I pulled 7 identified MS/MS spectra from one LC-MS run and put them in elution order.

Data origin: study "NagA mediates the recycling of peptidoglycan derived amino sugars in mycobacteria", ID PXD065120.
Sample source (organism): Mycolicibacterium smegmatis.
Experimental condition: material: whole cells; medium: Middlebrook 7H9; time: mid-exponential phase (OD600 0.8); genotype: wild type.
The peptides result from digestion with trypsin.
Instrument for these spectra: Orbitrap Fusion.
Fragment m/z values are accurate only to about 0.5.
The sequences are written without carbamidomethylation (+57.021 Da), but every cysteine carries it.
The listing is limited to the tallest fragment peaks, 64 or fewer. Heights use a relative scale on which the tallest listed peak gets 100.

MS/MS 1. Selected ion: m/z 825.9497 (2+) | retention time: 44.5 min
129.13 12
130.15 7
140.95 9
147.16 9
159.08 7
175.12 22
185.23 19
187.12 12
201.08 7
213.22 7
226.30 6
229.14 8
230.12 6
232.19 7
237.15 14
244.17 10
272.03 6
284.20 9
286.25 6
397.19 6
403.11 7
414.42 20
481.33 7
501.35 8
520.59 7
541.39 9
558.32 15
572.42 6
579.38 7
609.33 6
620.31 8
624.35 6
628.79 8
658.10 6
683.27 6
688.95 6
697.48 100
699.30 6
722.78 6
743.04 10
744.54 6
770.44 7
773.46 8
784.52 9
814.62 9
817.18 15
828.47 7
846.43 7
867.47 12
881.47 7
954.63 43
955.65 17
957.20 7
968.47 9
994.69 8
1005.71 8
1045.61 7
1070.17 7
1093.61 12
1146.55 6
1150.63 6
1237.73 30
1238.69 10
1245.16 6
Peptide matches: {"AADRPADLALVGPASAR": 0.99}
Formula: C70H119N23O23
Explained intensity: 49%
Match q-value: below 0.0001
Fragment assignments:
175.12	y(1)+ +R
501.35	y(5)+
558.32	y(6)+ +G
770.44	y(8)+ +LV
954.63	y(10)+ +LA
1237.73	y(13)+ +PAD
414.42	b(4)+
881.47	b(9)+
994.69	b(10)+ +L
1093.61	b(11)+ +V
1150.63	b(12)+ +G
229.14	y(2)-NH3+
541.39	y(6)-NH3+
397.19	b(4)-NH3+
697.48	y(14)++ or b(7)+
817.18	parent-H2O++
955.65	y(10)+ isotope
1238.69	y(13)+ isotope

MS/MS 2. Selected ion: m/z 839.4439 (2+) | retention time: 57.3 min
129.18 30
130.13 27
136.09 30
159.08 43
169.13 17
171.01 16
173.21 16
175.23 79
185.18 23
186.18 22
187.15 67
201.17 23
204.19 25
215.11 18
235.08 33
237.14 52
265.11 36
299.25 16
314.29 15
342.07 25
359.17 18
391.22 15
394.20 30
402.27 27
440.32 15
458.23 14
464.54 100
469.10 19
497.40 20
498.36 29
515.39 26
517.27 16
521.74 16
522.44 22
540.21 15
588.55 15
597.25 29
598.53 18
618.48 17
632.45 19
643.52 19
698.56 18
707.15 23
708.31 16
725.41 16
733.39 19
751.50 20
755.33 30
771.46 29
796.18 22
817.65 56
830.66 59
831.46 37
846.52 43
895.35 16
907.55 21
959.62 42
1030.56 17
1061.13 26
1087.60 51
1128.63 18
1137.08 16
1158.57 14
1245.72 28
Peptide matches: {"TYELEDVTIVPSRR": 0.90}
Formula: C73H120N20O25
Explained intensity: 30%
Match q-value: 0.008
Fragment assignments:
175.23	y(1)+ +R
515.39	y(4)+ +PSR
464.54	y(8)++
265.11	b(2)+ +TY
394.20	b(3)+ +E
751.50	b(6)+ +LED
314.29	y(2)-NH3+
497.40	y(4)-H2O+
498.36	y(4)-NH3+
618.48	b(5)-H2O+
733.39	b(6)-H2O+
237.14	a(2)+
830.66	parent-H2O++
136.09	imm Y

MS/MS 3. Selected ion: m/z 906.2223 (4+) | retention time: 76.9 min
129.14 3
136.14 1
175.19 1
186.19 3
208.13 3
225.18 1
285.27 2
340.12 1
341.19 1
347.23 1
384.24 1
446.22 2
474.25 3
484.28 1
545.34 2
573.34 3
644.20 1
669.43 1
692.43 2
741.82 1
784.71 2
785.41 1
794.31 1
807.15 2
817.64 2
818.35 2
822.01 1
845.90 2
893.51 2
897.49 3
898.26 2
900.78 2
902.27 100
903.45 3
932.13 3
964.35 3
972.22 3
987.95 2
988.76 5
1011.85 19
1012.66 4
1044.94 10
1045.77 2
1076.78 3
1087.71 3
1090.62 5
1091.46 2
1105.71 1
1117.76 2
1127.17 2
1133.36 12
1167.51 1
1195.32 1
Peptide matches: {"QPQHVAAVLAGLREPAGPWGPGRPTEAADAFEAVR": 0.90}
Formula: C161H249N49O47
Explained intensity: 24%
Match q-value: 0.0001
Fragment assignments:
692.43	y(6)+
1076.78	y(21)++
893.51	y(26)+++
987.95	y(29)+++ +AVL
1011.85	y(30)+++ +A
1044.94	y(31)+++ +V
1133.36	y(33)+++ +QH
784.71	b(15)++
208.13	b(2)-H2O+
573.34	b(5)-NH3+

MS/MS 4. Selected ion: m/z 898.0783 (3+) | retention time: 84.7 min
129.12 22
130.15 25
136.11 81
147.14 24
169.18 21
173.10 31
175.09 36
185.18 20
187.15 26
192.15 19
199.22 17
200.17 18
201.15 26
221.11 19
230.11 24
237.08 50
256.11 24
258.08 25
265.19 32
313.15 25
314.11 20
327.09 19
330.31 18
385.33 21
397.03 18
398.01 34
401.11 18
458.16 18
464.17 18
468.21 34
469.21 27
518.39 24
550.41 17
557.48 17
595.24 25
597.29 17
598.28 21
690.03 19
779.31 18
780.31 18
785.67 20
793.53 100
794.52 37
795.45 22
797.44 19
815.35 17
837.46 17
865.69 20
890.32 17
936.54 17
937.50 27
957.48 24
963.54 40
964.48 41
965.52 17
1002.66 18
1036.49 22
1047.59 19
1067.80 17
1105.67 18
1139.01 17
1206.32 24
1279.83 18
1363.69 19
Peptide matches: {"YTFDNRYFNDTYEGLPVEGYTK": 0.90}
Formula: C124H170N28O40
Explained intensity: 31%
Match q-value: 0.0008
Fragment assignments:
147.14	y(1)+ +K
468.21	y(4)+ +GYT
597.29	y(5)+ +E
963.54	y(9)+
265.19	b(2)+ +YT
797.44	b(6)+
865.69	b(13)++
129.12	y(1)-H2O+
130.15	y(1)-NH3+
779.31	b(6)-H2O+
780.31	b(6)-NH3+
237.08	a(2)+
793.53	y(7)+ or y(14)++
136.11	imm Y

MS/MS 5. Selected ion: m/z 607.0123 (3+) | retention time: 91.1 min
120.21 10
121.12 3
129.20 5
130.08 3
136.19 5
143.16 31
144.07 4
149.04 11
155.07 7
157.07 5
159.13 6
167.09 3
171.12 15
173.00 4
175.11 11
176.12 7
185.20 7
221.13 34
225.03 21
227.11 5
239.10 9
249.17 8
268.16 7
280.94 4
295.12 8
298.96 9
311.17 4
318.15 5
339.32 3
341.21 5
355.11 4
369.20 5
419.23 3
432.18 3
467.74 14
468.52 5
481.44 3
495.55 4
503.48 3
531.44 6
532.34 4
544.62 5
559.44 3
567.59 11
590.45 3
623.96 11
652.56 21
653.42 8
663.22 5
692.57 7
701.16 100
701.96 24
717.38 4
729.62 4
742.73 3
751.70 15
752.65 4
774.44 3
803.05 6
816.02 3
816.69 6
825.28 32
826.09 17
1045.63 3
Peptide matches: {"AVFTPGLAGLVLGEYRR": 0.99}
Formula: C84H135N23O22
Explained intensity: 47%
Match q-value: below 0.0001
Fragment assignments:
175.11	y(1)+ +R
503.48	y(8)++
567.59	y(10)++ +AG
623.96	y(11)++ +L
652.56	y(12)++ +G
701.16	y(13)++ +P
467.74	y(13)+++
751.70	y(14)++ +T
825.28	y(15)++ +F
171.12	b(2)+ +AV
318.15	b(3)+ +F
419.23	b(4)+ +T
143.16	a(2)+
120.21	imm F
136.19	imm Y

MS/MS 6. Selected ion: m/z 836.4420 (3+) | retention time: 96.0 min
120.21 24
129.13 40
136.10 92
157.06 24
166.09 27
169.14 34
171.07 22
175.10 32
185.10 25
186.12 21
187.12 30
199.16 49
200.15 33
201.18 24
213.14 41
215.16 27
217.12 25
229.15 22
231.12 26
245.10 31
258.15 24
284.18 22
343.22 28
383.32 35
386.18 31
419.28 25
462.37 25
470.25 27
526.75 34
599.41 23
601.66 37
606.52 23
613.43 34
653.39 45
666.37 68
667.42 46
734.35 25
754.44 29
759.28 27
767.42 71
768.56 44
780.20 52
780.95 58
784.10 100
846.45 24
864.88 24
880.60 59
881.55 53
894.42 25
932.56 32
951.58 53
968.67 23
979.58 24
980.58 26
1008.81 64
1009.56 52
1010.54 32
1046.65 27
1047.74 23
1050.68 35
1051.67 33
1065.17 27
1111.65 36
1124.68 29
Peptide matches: {"LIPQGQMLVETDAPFLTPHPFR": 0.90}
Formula: C116H179N29O31S
Explained intensity: 13%
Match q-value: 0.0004
Fragment assignments:
175.10	y(1)+ +R
419.28	y(3)+ +PF
653.39	y(5)+ +PH
754.44	y(6)+ +T
1111.65	y(9)+ +PFL
980.58	b(9)+
157.06	y(1)-H2O+
199.16	a(2)+
120.21	imm F

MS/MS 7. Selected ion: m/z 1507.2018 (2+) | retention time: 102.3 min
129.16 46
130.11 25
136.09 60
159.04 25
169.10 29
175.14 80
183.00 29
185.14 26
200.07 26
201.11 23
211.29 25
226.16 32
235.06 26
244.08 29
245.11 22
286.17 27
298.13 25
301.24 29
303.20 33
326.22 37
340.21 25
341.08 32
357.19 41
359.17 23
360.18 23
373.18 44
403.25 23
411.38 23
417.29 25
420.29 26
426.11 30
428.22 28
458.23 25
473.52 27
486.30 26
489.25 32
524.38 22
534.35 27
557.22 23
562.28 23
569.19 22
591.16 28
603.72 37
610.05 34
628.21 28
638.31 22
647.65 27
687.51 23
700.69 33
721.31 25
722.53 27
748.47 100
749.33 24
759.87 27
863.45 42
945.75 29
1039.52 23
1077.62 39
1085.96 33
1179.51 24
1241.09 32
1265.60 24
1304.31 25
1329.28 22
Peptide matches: {"IAYADGWFAEAHDDSSSITLDGFQIQR": 0.90}
Formula: C134H193N35O45
Explained intensity: 26%
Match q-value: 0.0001
Fragment assignments:
175.14	y(1)+ +R
303.20	y(2)+ +Q
748.47	y(6)+
863.45	y(7)+ +D
1077.62	y(9)+ +TL
945.75	y(17)++
185.14	b(2)+ +IA
534.35	b(5)+ +YAD
591.16	b(6)+ +G
286.17	y(2)-NH3+
136.09	imm Y
159.04	imm W